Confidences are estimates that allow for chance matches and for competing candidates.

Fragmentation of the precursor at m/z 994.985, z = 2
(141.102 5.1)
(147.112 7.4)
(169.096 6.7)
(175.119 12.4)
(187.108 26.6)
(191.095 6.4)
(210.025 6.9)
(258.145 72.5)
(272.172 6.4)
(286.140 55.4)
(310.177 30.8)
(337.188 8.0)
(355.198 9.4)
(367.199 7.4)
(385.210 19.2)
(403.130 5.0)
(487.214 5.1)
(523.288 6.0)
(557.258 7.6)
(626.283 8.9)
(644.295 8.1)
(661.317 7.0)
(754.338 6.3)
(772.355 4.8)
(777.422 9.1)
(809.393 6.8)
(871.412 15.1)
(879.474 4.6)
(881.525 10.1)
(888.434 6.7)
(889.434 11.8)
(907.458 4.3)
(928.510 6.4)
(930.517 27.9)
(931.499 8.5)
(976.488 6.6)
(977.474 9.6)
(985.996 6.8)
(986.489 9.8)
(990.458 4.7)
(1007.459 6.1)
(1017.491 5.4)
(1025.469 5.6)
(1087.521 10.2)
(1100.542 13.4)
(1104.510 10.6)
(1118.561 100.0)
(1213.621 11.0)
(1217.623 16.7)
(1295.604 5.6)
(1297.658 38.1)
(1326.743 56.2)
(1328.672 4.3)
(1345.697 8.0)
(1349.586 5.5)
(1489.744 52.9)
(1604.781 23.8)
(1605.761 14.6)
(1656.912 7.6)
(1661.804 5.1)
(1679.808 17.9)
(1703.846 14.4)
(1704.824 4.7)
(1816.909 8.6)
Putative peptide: (cam)-DLVDGSQVPNRPQTDYK
Posterior probability: 60%
Next best: D(cam)LVDGSQVPNRPQTDYK (25%); none of these (15%)
Measured neutral mass: 1987.955 Da
Peaks accounted for (top candidate): 147.112 is y1, 310.177 is y2, 907.458 is y7, 1118.561 is y9, 1217.623 is y10, 1345.697 is y11, 1489.744 is y13, 1604.781 is y14, 1703.846 is y15, 1816.909 is y16, 286.140 is b2, 385.210 is b3, 557.258 is b5, 644.295 is b6, 772.355 is b7, 871.412 is b8, 1679.808 is b15, 1100.542 is y9-H2O, 1328.672 is y11-NH3, 367.199 is b3-H2O, 626.283 is b6-H2O, 754.338 is b7-H2O, 1661.804 is b15-H2O, 258.145 is a2, 985.996 is precursor-H2O^2, 986.489 is precursor-NH3^2

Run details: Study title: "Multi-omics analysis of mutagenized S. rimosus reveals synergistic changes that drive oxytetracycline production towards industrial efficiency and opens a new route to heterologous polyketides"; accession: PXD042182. Species sampled: Streptomyces rimosus subsp. rimosus. Recorded for this sample: material: cells. Enzyme: trypsin. The mass spectrometer was Q Exactive HF. Note that fragments of known charge are reported as if singly charged.